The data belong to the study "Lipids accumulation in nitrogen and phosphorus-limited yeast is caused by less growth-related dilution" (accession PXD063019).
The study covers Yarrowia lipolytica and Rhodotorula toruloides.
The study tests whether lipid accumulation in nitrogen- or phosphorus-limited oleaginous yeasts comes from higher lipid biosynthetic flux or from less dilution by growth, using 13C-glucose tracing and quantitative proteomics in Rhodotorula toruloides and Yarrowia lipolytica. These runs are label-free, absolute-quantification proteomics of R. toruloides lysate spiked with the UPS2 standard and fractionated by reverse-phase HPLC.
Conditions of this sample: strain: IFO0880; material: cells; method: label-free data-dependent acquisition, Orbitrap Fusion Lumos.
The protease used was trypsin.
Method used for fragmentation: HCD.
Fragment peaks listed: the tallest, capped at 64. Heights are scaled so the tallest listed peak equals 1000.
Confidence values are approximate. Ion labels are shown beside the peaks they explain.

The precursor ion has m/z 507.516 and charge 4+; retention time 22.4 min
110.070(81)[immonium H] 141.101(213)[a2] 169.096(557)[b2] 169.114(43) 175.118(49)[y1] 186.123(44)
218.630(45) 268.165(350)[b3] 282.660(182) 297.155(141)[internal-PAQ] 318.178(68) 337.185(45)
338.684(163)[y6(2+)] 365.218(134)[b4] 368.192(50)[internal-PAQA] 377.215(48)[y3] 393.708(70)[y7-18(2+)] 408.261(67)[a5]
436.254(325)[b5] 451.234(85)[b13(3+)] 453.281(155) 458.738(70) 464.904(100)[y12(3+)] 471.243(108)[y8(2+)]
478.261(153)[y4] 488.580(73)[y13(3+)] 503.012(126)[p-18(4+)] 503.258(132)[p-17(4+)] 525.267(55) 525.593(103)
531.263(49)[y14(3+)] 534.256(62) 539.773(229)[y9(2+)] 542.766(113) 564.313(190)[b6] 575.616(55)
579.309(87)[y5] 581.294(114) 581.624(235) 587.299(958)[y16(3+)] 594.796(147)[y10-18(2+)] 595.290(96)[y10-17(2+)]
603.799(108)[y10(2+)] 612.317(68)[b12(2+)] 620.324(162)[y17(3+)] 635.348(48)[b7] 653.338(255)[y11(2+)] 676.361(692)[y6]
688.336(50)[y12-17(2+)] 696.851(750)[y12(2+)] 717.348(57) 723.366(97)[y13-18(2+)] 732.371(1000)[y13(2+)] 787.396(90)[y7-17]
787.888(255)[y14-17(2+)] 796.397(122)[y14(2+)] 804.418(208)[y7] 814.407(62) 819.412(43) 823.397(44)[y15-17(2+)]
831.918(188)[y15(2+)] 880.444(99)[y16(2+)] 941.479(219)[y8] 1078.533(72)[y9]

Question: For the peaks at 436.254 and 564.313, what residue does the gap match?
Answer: The observed gap, 128.059, agrees with the residue mass of glutamine (Q), 128.059.

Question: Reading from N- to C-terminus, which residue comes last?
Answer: The residue is arginine (R).

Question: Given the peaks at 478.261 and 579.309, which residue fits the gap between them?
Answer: The peaks are 101.048 apart, matching threonine (T) with residue mass 101.048.

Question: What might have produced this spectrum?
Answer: PAVPAQASVQHHQPTTTTR, probability 0.99

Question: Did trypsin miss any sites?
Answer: None.

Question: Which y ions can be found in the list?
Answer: y1, y3, y4, y5, y6, y7, y8, y9, y10, y11, y12, y13, y14, y15, y16 and y17.

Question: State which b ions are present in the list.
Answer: b2, b3, b4, b5, b6, b7, b12 and b13.

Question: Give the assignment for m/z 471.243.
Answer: m/z: 471.243 | Ion: y8(2+) | Description: the last 8 residues (HQPTTTTR), charge 2+